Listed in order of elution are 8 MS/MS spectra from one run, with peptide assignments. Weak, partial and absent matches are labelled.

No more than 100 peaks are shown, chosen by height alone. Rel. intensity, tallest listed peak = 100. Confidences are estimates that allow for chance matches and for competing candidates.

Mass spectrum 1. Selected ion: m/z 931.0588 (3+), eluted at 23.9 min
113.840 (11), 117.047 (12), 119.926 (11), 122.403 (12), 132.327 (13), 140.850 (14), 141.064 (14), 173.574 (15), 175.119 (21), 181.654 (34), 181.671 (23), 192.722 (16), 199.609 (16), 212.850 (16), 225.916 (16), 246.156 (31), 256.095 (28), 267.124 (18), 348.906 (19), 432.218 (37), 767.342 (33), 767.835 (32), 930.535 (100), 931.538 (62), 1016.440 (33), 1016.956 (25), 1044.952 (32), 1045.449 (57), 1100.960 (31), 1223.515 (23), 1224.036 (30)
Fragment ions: 175.119 -> y1 +R, 246.156 -> y2 +A, 432.218 -> y4 +GE, 1016.440 -> y20^2, 1044.952 -> y21^2 +G, 1223.515 -> y25^2, 141.064 -> b2-H2O, 256.095 -> b3-H2O, 1045.449 -> y21^2 iso1
Suggested sequence: GTDAGGDQGGDQQASGGQQARGDEDGEAR selected as M+1 (uncertain, 60%)

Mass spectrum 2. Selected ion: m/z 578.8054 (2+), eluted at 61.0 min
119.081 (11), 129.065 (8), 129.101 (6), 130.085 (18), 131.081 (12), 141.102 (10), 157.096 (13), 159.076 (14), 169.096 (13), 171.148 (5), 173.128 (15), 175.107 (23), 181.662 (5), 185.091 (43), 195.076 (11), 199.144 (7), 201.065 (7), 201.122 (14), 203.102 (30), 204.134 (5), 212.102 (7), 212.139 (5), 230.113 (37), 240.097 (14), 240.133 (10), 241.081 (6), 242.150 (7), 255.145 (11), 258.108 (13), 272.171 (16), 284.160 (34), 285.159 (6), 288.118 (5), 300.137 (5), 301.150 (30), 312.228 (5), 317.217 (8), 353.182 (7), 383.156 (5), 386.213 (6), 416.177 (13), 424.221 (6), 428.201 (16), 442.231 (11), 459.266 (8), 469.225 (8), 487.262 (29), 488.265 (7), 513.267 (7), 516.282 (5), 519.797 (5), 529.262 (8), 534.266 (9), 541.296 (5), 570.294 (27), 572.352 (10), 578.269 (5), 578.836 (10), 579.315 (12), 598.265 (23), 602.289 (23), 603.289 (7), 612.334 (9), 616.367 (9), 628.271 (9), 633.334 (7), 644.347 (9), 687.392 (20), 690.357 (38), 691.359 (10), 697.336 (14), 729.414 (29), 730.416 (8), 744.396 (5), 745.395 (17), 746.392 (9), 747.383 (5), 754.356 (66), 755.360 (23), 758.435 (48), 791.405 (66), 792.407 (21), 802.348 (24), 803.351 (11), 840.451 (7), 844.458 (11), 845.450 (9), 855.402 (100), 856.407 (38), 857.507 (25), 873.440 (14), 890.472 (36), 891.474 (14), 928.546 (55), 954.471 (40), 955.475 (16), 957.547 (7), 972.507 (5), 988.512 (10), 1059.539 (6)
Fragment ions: 204.134 -> y2 +GK, 729.414 -> y7, 988.512 -> y9 +MQ, 1059.539 -> y10 +A, 169.096 -> b2 +PA, 300.137 -> b3 +M, 428.201 -> b4 +Q, 129.101 -> y1-H2O, 130.085 -> y1-NH3, 840.451 -> y8-NH3, 141.102 -> a2, 570.294 -> precursor-NH3^2, 730.416 -> y7 iso1
Suggested sequence: PAMQPVDLTGK (favoured, 70%)

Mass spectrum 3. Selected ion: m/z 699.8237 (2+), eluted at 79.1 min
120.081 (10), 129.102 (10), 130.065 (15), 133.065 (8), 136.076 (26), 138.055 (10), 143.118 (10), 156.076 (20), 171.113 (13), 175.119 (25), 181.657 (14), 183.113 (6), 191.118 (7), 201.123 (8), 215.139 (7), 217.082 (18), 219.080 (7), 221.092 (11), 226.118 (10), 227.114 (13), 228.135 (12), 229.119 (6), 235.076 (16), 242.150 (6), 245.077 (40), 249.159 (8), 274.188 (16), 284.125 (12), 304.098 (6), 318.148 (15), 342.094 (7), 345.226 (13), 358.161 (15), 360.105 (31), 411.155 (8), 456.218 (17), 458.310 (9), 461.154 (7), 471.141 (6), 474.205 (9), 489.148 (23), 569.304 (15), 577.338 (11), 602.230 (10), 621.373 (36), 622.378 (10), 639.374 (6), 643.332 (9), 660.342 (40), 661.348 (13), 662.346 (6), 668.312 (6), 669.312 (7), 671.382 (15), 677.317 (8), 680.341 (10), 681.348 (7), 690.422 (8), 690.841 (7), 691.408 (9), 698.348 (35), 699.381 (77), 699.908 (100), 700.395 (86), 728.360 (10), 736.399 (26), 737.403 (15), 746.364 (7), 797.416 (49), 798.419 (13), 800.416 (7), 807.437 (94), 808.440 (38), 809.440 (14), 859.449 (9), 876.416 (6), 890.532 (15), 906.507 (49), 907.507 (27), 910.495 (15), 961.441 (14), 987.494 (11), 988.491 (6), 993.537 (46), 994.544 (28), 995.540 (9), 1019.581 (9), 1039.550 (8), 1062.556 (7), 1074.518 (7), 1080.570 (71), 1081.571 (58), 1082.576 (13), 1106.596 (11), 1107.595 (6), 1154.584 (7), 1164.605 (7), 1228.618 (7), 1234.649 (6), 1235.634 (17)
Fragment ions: 156.076 -> y1 +H, 227.114 -> y2 +A, 456.218 -> y4 +TQ, 569.304 -> y5 +L, 797.416 -> y7 +VE, 910.495 -> y8 +L, 1039.550 -> y9 +E, 1154.584 -> y10 +D, 245.077 -> b2 +DE, 360.105 -> b3 +D, 489.148 -> b4 +E, 602.230 -> b5 +L, 680.341 -> y6-H2O, 342.094 -> b3-H2O, 471.141 -> b4-H2O, 217.082 -> a2, 461.154 -> a4, 358.161 -> int DEL, 681.348 -> y6-H2O iso1, 798.419 -> y7 iso1
Suggested sequence: DEDELVELTQAH (secure, 99%)

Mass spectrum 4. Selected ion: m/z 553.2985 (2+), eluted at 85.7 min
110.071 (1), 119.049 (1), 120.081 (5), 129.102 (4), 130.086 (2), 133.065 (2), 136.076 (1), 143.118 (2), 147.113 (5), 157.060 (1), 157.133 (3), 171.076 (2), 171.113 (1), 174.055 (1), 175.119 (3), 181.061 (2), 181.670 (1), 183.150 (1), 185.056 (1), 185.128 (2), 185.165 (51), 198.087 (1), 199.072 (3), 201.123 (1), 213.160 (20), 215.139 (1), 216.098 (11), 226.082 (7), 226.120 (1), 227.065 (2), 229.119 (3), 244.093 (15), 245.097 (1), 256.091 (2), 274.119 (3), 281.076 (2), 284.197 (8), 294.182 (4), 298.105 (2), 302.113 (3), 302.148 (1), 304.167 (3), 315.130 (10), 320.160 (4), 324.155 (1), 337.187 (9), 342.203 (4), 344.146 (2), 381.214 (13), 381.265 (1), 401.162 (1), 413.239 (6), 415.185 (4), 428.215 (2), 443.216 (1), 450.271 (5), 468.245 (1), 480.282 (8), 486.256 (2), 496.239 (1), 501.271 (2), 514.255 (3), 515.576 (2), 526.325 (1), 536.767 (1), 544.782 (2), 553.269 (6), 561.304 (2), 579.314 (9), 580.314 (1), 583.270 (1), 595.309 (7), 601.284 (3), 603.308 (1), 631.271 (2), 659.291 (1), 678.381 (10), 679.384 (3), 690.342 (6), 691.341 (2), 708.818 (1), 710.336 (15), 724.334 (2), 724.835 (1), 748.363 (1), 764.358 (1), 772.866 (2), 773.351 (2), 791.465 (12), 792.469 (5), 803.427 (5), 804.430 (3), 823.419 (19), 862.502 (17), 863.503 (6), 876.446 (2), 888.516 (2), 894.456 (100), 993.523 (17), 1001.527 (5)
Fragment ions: 147.113 -> y1 +K, 337.187 -> y2 +W(kyn), 450.271 -> y3 +I, 579.314 -> y4 +E, 678.381 -> y5 +V, 791.465 -> y6 +L, 862.502 -> y7 +A, 244.093 -> b2 +NE, 315.130 -> b3 +A, 428.215 -> b4 +L, 129.102 -> y1-H2O, 130.086 -> y1-NH3, 320.160 -> y2-NH3, 561.304 -> y4-H2O, 226.082 -> b2-H2O, 227.065 -> b2-NH3, 298.105 -> b3-NH3, 216.098 -> a2, 544.782 -> precursor-NH3^2, 284.197 -> int ALV, 342.203 -> int LVE, 413.239 -> int EALV, 245.097 -> b2 iso1, 580.314 -> y4 iso1, 679.384 -> y5 iso1, 792.469 -> y6 iso1, 863.503 -> y7 iso1
Suggested sequence: NEALVEIW(kyn)K (probable, 90%)

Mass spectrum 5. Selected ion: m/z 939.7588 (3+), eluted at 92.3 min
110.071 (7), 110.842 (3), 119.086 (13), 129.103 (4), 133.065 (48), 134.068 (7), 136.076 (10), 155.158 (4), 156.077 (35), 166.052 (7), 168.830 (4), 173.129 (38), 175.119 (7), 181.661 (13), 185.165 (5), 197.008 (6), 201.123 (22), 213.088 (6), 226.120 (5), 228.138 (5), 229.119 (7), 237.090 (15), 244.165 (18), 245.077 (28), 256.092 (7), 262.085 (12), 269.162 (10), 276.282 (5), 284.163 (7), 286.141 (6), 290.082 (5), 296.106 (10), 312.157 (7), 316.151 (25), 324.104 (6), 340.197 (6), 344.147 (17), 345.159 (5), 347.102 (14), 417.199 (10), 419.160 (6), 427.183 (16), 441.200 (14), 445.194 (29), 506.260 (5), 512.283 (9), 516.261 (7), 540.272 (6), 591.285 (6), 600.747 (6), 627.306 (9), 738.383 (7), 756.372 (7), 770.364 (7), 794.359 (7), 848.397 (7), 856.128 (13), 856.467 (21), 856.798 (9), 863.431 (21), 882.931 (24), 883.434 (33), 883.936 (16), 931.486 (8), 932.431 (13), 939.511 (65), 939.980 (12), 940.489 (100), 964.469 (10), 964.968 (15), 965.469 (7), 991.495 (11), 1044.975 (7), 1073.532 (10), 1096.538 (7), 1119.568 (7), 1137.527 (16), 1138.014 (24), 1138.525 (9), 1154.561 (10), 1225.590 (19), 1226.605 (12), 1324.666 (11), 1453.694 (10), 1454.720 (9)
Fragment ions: 156.077 -> y1 +H, 269.162 -> y2 +I, 512.283 -> y5 +AAT, 627.306 -> y6 +D, 863.431 -> y8 +HV, 991.495 -> y9 +Q, 1154.561 -> y10 +Y, 1225.590 -> y11 +A, 1324.666 -> y12 +V, 1453.694 -> y13 +E, 882.931 -> y16^2 +PDV, 964.469 -> y17^2 +Y, 1137.527 -> y20^2 +GEC(cam), 201.123 -> b2 +TV, 316.151 -> b3 +D, 445.194 -> b4 +E, 427.183 -> b4-H2O, 173.129 -> a2, 417.199 -> a4, 286.141 -> int EVG, 312.157 -> int PDV, 344.147 -> int VDE, 347.102 -> int GEC(cam), 441.200 -> int PDVE, 110.071 -> Imm-H, 136.076 -> Imm-Y, 883.434 -> y16^2 iso1, 883.936 -> y16^2 iso2, 964.968 -> y17^2 iso1, 965.469 -> y17^2 iso2
Suggested sequence: TVDEVGEC(cam)YPDVEVAYQHVDAATIH (secure, 99%)

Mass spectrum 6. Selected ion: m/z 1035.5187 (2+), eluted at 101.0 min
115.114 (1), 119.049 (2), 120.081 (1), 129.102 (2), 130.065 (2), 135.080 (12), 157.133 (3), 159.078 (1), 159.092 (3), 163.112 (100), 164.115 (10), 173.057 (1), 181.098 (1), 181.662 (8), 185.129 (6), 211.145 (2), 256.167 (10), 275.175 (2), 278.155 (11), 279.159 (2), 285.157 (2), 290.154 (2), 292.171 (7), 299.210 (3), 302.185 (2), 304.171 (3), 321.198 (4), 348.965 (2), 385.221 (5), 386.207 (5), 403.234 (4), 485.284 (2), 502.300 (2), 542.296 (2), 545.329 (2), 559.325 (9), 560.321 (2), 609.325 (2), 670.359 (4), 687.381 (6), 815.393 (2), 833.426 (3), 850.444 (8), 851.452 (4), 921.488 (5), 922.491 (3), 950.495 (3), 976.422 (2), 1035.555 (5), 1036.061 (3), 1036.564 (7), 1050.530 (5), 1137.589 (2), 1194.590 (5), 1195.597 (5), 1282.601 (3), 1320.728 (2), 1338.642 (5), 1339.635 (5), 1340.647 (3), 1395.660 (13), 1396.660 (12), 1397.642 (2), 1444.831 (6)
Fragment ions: 1050.530 -> y8, 1395.660 -> y11 +M(ox)PT, 403.234 -> b4, 559.325 -> b5 +R, 385.221 -> b4-H2O, 120.081 -> Imm-F, 1396.660 -> y11 iso1
Suggested sequence: AFIARDM(ox)PTLDSFLHYR selected as M+1 (uncertain, 45%)

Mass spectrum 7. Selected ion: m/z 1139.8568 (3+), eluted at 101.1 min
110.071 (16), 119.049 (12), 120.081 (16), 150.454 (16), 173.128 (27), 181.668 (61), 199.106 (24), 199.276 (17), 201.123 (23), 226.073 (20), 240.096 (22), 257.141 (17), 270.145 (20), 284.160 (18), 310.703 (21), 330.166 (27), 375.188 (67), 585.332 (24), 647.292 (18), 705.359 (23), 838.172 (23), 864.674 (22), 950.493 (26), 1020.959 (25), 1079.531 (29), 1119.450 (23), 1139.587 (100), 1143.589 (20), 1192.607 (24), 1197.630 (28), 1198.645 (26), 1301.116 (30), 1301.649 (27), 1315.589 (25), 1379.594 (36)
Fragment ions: 375.188 -> y4, 585.332 -> y6 +PL, 950.493 -> y9 +DLH, 1079.531 -> y10 +E, 1192.607 -> y11 +L, 647.292 -> b6, 1379.594 -> b12, 1315.589 -> b12-CH4SO, 270.145 -> int PTA, 110.071 -> Imm-H, 120.081 -> Imm-F
Suggested sequence: ADFEALYHGDM(ox)LVEGDTSEQLEDLHPLPTAS selected as M+1 (uncertain, 60%)

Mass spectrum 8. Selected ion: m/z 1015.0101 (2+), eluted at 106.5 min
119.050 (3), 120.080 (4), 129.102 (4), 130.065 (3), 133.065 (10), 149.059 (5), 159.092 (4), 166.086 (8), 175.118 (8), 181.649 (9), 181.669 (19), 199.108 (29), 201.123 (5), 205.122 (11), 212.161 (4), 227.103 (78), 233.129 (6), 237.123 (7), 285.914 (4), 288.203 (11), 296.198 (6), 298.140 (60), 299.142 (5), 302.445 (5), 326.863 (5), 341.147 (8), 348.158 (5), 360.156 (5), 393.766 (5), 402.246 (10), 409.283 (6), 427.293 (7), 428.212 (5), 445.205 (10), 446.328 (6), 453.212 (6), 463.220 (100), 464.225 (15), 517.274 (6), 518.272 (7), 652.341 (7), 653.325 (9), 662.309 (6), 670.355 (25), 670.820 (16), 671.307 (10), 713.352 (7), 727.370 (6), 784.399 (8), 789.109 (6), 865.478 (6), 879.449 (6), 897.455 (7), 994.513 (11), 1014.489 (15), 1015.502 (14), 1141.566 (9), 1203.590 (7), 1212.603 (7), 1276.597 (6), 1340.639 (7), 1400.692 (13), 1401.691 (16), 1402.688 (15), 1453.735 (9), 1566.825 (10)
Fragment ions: 166.086 -> y1 +F, 237.123 -> y2 +A, 463.220 -> y4 +PE, 428.212 -> b4, 670.355 -> b6 +KN, 1340.639 -> b12, 670.820 -> b12^2, 1453.735 -> b13 +L, 727.370 -> b13^2, 1566.825 -> b14 +L, 348.158 -> y3-H2O, 445.205 -> y4-H2O, 652.341 -> b6-H2O, 653.325 -> b6-NH3, 662.309 -> b12-NH3^2, 298.140 -> int PEA, 341.147 -> int NPE, 120.080 -> Imm-F, 299.142 -> int PEA iso1, 464.225 -> y4 iso1
Suggested sequence: LADQKNPETLDDLLPEAF (probable, 90%)

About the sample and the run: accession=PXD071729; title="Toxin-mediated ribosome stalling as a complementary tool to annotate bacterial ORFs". Species sampled: Mycobacterium tuberculosis H37Rv. The digesting enzyme was trypsin. Instrument for these spectra: Orbitrap Eclipse.